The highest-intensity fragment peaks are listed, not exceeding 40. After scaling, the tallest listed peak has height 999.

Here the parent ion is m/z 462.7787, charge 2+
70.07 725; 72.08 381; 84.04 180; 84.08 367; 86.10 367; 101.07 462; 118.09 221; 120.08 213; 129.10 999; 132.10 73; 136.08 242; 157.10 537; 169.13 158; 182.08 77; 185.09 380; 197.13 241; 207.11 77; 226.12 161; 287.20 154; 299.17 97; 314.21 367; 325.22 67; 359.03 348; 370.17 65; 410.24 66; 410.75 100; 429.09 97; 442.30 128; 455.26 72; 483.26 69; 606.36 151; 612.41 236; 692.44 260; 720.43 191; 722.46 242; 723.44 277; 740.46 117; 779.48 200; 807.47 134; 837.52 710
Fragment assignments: 118.09 is y1+ +V | 314.21 is y3+ +PV | 442.30 is y4+ +K | 612.41 is y6+ +GL | 740.46 is y7+ +Q | 837.52 is y8+ +P | 185.09 is b2+ +SP | 370.17 is b4+ +QG | 483.26 is b5+ +L | 807.47 is b8+ +KPV | 723.44 is y7-NH3+ | 410.75 is y8-NH3++ | 157.10 is a2+ | 455.26 is a5+ | 779.48 is a8+ | 169.13 is int. PV-CO | 197.13 is int. PV | 226.12 is int. PQ | 299.17 is int. QGL | 325.22 is int. KPV | 70.07 is P immonium | 72.08 is V immonium | 84.04 is Q-NH3 immonium | 84.08 is K-NH3 immonium | 86.10 is L/I immonium | 101.07 is Q immonium
Candidate sequences: {"SPQGLKPVV": 0.99}
Modifications: none | Calculated monoisotopic mass: 923.5440 Da | Protein's organism: Homo sapiens | Stretches of unproven order: P7-V8

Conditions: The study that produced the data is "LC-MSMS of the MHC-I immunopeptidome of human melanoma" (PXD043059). The sample under study is from Homo sapiens. Sample conditions: extract: MHC class I immunoprecipitated peptides. The peptides went into the measurement without being digested by a protease. Acquisition instrument: orbitrap.